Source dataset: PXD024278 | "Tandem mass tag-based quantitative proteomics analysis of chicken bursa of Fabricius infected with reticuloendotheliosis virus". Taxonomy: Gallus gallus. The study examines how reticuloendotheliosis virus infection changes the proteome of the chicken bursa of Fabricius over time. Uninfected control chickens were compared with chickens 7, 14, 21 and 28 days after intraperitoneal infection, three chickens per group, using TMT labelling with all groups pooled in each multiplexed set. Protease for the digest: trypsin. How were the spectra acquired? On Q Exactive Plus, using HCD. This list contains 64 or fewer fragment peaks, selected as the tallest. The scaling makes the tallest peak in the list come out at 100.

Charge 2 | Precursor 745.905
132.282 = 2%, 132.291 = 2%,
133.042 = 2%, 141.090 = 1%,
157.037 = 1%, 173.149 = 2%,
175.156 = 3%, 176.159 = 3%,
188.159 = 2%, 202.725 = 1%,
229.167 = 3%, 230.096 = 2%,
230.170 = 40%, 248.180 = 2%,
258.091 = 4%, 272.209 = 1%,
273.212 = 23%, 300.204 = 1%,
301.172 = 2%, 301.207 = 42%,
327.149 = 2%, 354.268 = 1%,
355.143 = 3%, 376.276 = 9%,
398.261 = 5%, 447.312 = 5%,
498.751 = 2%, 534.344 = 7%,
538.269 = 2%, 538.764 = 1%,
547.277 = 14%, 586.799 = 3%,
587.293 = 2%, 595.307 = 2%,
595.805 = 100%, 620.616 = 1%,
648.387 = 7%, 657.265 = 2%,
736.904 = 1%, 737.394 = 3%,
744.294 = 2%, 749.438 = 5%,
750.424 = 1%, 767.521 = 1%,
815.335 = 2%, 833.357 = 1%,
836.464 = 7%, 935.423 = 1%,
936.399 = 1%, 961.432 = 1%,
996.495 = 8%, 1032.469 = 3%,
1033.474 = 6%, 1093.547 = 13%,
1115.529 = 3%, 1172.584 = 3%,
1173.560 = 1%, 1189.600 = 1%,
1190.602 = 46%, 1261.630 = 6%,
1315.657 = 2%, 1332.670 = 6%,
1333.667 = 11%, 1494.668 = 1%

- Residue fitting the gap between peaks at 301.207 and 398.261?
  Gap 97.054: proline (P), residue mass 97.053.

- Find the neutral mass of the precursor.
  Neutral mass = 2 × (m/z − 1.00728) = 1489.795 Da.

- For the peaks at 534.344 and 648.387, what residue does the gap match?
  Gap of 114.043 observed, consistent with residue mass 114.043 for asparagine (N).

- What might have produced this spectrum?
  {"[+229.1629]-APPC[+57.0215]STNSAK[+229.1629]": "very strong, 99%"}

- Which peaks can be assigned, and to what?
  {"y1": 376.276, "y2": 447.312, "y3": 534.344, "y4": 648.387, "y5": 749.438, "y6": 836.464, "y7": 996.495, "y7++": 498.751, "y8": 1093.547, "y8++": 547.277, "y9": 1190.602, "y9++": 595.805, "b1": 301.207, "b2": 398.261, "b9": 1115.529, "y8-H2O++": 538.269, "y8-NH3++": 538.764, "y9-H2O": 1172.584, "y9-H2O++": 586.799, "y9-NH3++": 587.293, "a1": 273.212, "prec-H2O++": 736.904, "prec-NH3++": 737.394, "internal PC[+57.0215]-CO": 230.096, "internal PC[+57.0215]": 258.091, "internal PPC[+57.0215]": 355.143, "internal PPC[+57.0215]STN": 657.265, "Imm-C(cam)": 133.042, "cleaved tag": 230.170}

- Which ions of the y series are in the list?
  y1, y2, y3, y4, y5, y6, y7, y8 and y9.

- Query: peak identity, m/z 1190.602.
  m/z: 1190.602 | Ion: y9 | Description: the last 9 residues (PPCSTNSAK), charge 1+

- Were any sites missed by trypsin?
  It has none.